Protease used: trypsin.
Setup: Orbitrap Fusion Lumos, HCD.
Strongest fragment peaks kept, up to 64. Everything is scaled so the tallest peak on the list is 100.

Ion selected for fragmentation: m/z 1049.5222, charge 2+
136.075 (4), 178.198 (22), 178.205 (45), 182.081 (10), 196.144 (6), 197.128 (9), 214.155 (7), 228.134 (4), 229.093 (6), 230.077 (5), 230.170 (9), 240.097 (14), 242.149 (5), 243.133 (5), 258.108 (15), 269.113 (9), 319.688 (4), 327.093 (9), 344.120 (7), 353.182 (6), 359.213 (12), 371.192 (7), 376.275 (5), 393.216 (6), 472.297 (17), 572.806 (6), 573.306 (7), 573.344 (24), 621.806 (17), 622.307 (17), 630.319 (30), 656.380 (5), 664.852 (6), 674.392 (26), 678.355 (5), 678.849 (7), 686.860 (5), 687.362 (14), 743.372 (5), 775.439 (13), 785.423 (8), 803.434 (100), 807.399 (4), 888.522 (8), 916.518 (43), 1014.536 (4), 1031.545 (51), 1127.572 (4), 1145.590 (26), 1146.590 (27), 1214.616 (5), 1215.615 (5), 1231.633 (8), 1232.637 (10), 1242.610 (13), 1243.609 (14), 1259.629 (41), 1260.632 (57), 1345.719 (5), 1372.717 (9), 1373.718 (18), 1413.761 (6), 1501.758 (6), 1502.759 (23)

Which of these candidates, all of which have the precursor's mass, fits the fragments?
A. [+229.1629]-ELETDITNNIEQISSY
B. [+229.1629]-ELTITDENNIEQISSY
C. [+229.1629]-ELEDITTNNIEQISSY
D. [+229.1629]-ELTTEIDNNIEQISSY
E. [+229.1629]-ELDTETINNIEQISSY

The answer is D, [+229.1629]-ELTTEIDNNIEQISSY. A count of matched b and y ions gives 9 for A, 10 for B, 9 for C, 13 for D and 9 for E.

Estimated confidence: almost certain, 99%
What each peak is: y1 at 182.081 | y2 at 269.113 | b1 at 359.213 | b2 at 472.297 | b3 at 573.344 | b4 at 674.392 | b5 at 803.434 | b6 at 916.518 | b7 at 1031.545 | b8 at 1145.590 | b9 at 1259.629 | b10 at 1372.717 | b11 at 1501.758 | b4-18 at 656.380 | b5-18 at 785.423 | b8-18 at 1127.572 | b9-17 at 1242.610 | a5 at 775.439 | a6 at 888.522 | a9 at 1231.633 | internal QI-28 at 214.155 | internal NI at 228.134 | internal NN at 229.093 | internal DN at 230.077 | internal EQ-18 at 240.097 | internal QI at 242.149 | internal EI at 243.133 | internal EQ at 258.108 | internal DNN at 344.120 | internal IEQ-18 at 353.182 | internal IEQ at 371.192 | imm(Y) at 136.075 | tag ion at 230.170 | b8 isotope at 1146.590 | a9 isotope at 1232.637 | b9-17 isotope at 1243.609 | b9 isotope at 1260.632